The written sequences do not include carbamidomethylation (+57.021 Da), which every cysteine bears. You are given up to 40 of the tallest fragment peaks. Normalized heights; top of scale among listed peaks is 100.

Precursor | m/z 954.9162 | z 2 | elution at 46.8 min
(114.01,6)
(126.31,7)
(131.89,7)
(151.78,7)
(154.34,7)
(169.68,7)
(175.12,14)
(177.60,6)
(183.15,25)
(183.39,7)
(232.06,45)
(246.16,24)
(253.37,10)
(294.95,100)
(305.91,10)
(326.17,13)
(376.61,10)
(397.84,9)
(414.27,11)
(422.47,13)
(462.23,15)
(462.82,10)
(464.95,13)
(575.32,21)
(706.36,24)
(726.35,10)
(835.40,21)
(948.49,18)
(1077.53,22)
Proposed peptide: PIDM[Oxidation]DEDELEMLSEAR
ID confidence: secure, 99%
PTMs: oxidation on M4 | Chemical formula: C77H125N19O33S2 | Theoretical neutral mass: 1907.8129 Da | Intensity explained: 40% | Bonds covered: 9 of 15 | Protein match: Cell division cycle 5-like protein (CDC5L, Q99459) | Location: 141-156 | Observed mass: 1907.818 Da | Order taken from the database: P1-D3, M4-D7, S13-E14
Peak labels: 175.12 y1, 246.16 y2, 462.23 y4, 575.32 y5, 706.36 y6, 835.40 y7, 948.49 y8, 1077.53 y9, 326.17 b3, 183.15 a2

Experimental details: Derived from Homo sapiens. Fragmentation by HCD.